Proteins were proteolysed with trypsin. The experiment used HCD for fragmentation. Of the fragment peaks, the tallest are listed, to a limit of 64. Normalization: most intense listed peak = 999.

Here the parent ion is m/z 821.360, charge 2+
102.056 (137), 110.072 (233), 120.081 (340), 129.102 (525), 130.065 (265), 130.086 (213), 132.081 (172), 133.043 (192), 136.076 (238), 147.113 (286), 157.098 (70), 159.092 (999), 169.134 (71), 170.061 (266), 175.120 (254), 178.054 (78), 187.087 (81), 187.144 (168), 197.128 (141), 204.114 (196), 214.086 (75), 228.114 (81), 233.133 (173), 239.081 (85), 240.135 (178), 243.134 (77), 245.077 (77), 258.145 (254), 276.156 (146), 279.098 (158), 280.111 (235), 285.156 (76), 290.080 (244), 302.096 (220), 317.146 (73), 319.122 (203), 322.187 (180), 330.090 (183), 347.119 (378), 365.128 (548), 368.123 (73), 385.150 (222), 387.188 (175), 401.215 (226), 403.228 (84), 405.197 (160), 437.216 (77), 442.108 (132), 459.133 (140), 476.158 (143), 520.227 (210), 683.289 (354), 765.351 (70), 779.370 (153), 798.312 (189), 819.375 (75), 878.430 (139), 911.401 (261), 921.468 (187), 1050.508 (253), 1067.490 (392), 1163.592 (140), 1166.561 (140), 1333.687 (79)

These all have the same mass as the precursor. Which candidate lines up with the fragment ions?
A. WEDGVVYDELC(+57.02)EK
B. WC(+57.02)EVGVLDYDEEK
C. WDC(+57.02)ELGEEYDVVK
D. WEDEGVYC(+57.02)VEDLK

Answer: B (WC(+57.02)EVGVLDYDEEK).

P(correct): 0.99
Peak labels: 147.113 is y1 +K; 276.156 is y2 +E; 405.197 is y3 +E; 520.227 is y4 +D; 683.289 is y5 +Y; 798.312 is y6 +D; 911.401 is y7 +L; 1067.490 is y9 +GV; 1166.561 is y10 +V; 347.119 is b2 +WC(+57.02); 476.158 is b3 +E; 129.102 is y1-H2O; 130.086 is y1-NH3; 258.145 is y2-H2O; 387.188 is y3-H2O; 319.122 is a2; 102.056 is immonium E; 133.043 is immonium C(cam); 136.076 is immonium Y; 159.092 is immonium W
Probably co-isolated: C(+57.02)FGLIESSTLEQTR/2 at m/z 820.90, with 175.120 is y1; 365.128 is b3; 921.468 is y8; 1050.508 is y9; 1163.592 is y10